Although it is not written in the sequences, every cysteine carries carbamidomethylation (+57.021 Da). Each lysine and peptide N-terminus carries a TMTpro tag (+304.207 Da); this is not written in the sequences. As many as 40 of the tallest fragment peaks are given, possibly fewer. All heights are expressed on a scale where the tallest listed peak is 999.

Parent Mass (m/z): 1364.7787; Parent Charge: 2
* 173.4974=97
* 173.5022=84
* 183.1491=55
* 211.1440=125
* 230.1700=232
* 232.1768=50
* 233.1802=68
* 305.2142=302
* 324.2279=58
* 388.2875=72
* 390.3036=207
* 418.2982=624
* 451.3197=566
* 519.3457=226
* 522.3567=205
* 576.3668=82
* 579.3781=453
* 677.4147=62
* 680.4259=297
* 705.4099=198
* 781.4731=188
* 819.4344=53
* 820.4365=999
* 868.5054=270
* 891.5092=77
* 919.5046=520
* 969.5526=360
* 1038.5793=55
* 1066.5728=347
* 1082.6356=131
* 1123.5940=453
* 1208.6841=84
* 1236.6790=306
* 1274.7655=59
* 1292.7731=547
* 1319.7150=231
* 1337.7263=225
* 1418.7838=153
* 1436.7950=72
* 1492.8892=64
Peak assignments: y1 +K (451.3197), y2 +A (522.3567), y3 +G (579.3781), y4 +T (680.4259), y5 +T (781.4731), y6 +S (868.5054), y7 +T (969.5526), y8 +I (1082.6356), y10 +PL (1292.7731), y12 +TV (1492.8892), b1 +L (418.2982), b2 +T (519.3457), b3 +G (576.3668), b4 +E (705.4099), b5 +D (820.4365), b6 +V (919.5046), b7 +F (1066.5728), b8 +G (1123.5940), b9 +I (1236.6790), b10 +T (1337.7263), b11 +V (1436.7950), y10-H2O (1274.7655), b10-H2O (1319.7150), b11-H2O (1418.7838), a1 (390.3036), a4 (677.4147), a6 (891.5092), a7 (1038.5793), a9 (1208.6841), internal PL-CO (183.1491), internal PL (211.1440), internal PLI (324.2279), intact tag (305.2142)
Sequence: LTGEDVFGITVPLITSTTGAK 0.99
Modified residues: only the fixed ones; Chemical formula: C111[13C]14H208N24[15N]4O38; Precursor mass error: -4.7 ppm; Share of listed intensity explained: 93%; From protein: Tyrosine--tRNA ligase, mitochondrial (Yars2, Q5I0L3); Residues: 255-275; Measured neutral mass: 2727.543 Da; Order taken from the database: P12-L13

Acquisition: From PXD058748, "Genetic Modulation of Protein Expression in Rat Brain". The biological source of the sample is Rattus norvegicus. Recorded for this sample: material: whole brain. Protein digestion was performed with trypsin. The instrument was Orbitrap Fusion, and the fragmentation method was HCD.